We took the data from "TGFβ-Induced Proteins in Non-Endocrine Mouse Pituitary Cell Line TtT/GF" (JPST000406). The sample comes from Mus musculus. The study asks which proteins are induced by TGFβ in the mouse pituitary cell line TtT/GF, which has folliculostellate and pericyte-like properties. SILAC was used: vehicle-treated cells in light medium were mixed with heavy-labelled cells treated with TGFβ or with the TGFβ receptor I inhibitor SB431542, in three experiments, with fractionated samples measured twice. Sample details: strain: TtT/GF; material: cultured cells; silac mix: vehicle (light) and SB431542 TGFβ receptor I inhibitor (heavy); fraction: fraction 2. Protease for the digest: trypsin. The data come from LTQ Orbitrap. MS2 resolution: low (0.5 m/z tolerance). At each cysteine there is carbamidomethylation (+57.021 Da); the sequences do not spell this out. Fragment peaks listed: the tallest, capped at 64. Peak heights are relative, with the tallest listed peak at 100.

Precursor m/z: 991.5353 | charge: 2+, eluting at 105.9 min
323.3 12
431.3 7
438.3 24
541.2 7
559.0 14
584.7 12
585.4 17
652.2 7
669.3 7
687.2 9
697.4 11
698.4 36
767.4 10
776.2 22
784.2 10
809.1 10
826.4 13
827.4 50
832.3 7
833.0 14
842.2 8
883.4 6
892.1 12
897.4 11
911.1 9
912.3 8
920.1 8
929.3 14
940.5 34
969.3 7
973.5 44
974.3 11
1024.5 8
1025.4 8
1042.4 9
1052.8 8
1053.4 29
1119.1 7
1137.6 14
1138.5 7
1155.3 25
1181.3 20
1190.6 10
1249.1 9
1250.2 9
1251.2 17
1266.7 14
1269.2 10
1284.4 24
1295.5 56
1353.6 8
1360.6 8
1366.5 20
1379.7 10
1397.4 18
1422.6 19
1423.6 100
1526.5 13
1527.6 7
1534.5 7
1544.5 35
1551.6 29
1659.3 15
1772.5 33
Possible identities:
#1 TSEIQGANQLLELFDLGK(+6.02) (99%)
Mods: a heavy SILAC label on K18; Calculated monoisotopic mass: 1981.0464 Da; Share of listed intensity explained: 65%; Protein: Magnesium-dependent phosphatase 1 (Mdp1, Q9D967); Taxon: Mus musculus; Observed mass: 1981.056 Da; Stretches of unproven order: T1-S2, D15-L16, G17-K18
Fragment matches:
| m/z | ion |
|---|---|
| 438.3 | y4 |
| 541.2 | b5-H2O |
| 559.0 | b5 |
| 669.3 | b7-H2O |
| 687.2 | b7 |
| 698.4 | y6 |
| 767.4 | y14-H2O^2 |
| 776.2 | y14^2 |
| 784.2 | b8-NH3 |
| 809.1 | y7-H2O |
| 827.4 | y7 |
| 833.0 | y15^2 |
| 897.4 | y16^2 |
| 911.1 | b9-H2O |
| 929.3 | b9 |
| 940.5 | y8 |
| 1042.4 | b10 |
| 1053.4 | y9 |
| 1155.3 | b11 |
| 1181.3 | y10 |
| 1284.4 | b12 |
| 1295.5 | y11 |
| 1366.5 | y12 |
| 1397.4 | b13 |
| 1423.6 | y13 |
| 1526.5 | b14-H2O |
| 1534.5 | y14-NH3 |
| 1544.5 | b14 |
| 1551.6 | y14 |
| 1772.5 | b16 |